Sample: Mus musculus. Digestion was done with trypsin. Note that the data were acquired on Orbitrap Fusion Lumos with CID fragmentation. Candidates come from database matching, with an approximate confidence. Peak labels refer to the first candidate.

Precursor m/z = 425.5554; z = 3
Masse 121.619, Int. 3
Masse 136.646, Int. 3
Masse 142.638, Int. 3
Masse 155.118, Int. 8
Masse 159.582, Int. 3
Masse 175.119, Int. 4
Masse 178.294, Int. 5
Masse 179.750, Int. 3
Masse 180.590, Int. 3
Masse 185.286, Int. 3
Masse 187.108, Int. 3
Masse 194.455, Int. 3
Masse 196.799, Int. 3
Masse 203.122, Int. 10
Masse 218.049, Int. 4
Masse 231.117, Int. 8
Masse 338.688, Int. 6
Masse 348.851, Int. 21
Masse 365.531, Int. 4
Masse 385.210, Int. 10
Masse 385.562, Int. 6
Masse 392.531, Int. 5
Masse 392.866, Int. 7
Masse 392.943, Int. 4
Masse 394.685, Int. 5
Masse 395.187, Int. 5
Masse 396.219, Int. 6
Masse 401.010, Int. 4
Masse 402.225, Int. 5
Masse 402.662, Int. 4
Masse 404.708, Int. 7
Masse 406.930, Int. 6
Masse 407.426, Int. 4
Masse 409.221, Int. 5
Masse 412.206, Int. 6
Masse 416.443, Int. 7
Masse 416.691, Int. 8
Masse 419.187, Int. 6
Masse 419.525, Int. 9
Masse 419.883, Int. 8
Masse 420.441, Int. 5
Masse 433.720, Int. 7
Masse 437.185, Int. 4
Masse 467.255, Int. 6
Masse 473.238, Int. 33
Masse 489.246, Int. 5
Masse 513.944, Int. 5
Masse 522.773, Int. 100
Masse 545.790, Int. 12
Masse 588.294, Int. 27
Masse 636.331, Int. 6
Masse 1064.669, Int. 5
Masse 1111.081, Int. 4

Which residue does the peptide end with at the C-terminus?
Arginine, R.

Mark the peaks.
mz,ion
175.119,y1+
409.221,y3+
404.708,y6++
473.238,y7++
522.773,y8++
348.851,y8+++
588.294,y9++
392.531,y9+++
231.117,b2+
433.720,b7++
203.122,a2+
419.883,precursor-NH3+++

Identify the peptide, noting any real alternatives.
VMVHRQDAYR
Posterior probability: 0.99
Not ruled out: none